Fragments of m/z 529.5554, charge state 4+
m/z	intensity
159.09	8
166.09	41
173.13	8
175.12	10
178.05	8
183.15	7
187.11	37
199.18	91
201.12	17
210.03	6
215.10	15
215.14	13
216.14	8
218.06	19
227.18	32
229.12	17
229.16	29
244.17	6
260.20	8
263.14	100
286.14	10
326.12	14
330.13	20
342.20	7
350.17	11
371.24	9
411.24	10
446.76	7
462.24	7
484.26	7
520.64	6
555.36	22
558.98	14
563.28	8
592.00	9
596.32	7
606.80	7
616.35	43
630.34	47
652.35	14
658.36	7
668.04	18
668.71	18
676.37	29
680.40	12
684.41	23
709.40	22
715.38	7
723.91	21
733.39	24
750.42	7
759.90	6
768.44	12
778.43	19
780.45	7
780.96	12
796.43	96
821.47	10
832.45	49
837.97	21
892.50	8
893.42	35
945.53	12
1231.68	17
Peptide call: LLDVDLSKPLEAHEALPVR - high, 99%
PTMs: none
Formula: C95H159N25O29
Error: +8.9 ppm
Cleavages seen: 14 of 18
Residues the ladder does not order: P9-E11, A15-L16, P17-V18
Assigned peaks: y1 = 175.12, a2 = 199.18, b2 = 227.18, int. DVD = 330.13, b3 = 342.20, y3 = 371.24, y7++ = 411.24, y8++ = 446.76, y14+++ = 520.64, y5 = 555.36, y15+++ = 558.98, y16+++ = 592.00, y11++ = 616.35, y17+++ = 630.34, y18+++ = 668.04, y12++ = 680.40, y6 = 684.41, y13++ = 723.91, y14++ = 780.45, y14++ iso1 = 780.96, y7 = 821.47, y15++ = 837.97, y8 = 892.50, y11 = 1231.68

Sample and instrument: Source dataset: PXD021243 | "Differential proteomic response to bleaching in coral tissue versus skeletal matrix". Sample conditions: organism: Montipora capitata; material: skeletal matrix; treatment: non-bleached. The digest was prepared with trypsin. Instrument: Q Exactive; fragmentation: HCD.